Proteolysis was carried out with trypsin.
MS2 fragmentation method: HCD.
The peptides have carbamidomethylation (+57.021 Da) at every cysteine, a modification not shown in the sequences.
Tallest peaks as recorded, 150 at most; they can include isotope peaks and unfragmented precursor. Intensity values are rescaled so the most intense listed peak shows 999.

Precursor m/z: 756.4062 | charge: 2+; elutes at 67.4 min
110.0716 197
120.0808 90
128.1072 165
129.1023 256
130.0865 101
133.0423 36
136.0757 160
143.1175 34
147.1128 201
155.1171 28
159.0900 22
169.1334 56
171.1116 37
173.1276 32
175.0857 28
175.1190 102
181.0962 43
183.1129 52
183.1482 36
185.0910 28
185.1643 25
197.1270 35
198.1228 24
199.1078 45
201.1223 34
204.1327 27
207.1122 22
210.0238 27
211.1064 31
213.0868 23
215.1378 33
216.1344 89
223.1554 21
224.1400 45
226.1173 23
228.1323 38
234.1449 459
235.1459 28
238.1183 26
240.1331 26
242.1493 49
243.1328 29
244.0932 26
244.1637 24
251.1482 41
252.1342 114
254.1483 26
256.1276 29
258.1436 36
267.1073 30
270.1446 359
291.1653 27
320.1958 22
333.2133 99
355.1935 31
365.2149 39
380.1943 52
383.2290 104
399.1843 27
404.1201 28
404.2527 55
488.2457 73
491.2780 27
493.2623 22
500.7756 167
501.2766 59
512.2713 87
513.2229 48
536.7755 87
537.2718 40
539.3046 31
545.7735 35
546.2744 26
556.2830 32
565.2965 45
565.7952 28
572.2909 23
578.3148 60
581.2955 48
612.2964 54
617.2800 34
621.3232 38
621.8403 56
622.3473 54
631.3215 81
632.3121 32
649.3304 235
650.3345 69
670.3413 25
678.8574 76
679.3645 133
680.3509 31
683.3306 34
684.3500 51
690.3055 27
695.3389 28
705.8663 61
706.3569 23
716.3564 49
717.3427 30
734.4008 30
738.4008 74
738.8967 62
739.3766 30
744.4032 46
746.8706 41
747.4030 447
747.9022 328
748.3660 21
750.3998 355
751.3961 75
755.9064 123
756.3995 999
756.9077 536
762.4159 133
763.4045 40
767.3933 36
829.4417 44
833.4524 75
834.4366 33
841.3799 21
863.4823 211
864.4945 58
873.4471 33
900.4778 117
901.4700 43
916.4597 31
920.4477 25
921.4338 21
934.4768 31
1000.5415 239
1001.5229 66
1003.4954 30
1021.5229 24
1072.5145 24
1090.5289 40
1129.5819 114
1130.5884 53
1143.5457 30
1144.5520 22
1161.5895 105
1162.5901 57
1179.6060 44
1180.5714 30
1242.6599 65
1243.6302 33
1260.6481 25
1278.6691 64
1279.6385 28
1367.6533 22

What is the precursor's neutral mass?
It comes to 1510.798 Da, via (m/z − 1.00728) × 2.

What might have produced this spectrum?
  [Acetyl]-LNLEHIATSSAVSK (85%)

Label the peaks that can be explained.
234.1449 is y2, 747.4030 is precursor-H2O++, 270.1446 is b2, 750.3998 is y8, 747.9022 is precursor-H2O++ isotope, 129.1023 is y1-H2O, 1000.5415 is y10, 649.3304 is b5, 863.4823 is y9, 147.1128 is y1, 110.0716 is H immonium, 500.7756 is y10++, 128.1072 is a1, 679.3645 is y7, 762.4159 is b6, 1129.5819 is y11, 252.1342 is b2-H2O, 1161.5895 is b11-H2O, 383.2290 is b3, 130.0865 is y1-NH3, 333.2133 is y3, 216.1344 is y2-H2O, 512.2713 is b4, 631.3215 is b5-H2O, 678.8574 is y13++, 833.4524 is b7, 650.3345 is b5 isotope, 1242.6599 is y12, 1278.6691 is b12, 578.3148 is y6, 501.2766 is y10++ isotope, 1162.5901 is b11-H2O isotope, 621.8403 is y12++, 404.2527 is y4, 622.3473 is y12++ isotope, 1130.5884 is y11 isotope, 380.1943 is int LEH, 242.1493 is a2, 581.2955 is b11-H2O++, 744.4032 is b6-H2O, 565.2965 is y11++, 1179.6060 is b11, 251.1482 is int HI, 365.2149 is b3-H2O, 228.1323 is int NL, 171.1116 is int AV, 258.1436 is int SAV, 143.1175 is int AV-CO, 215.1378 is int LE-CO, 267.1073 is int EH, 243.1328 is int LE, 565.7952 is y11++ isotope, 235.1459 is y2 isotope, 491.2780 is y5, 240.1331 is int SAV-H2O, 1260.6481 is b12-H2O, 670.3413 is y13-NH3++, 1021.5229 is b9, 223.1554 is int HI-CO

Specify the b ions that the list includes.
b2, b3, b4, b5, b6, b7, b9, b11 and b12.

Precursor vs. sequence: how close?
Calculated m/z 756.4068 implies an error of -0.8 ppm.

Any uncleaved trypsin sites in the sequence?
None.

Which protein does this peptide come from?
Vacuolar protein sorting-associated protein 35 (Vps35, Q9EQH3), residues 383 to 396.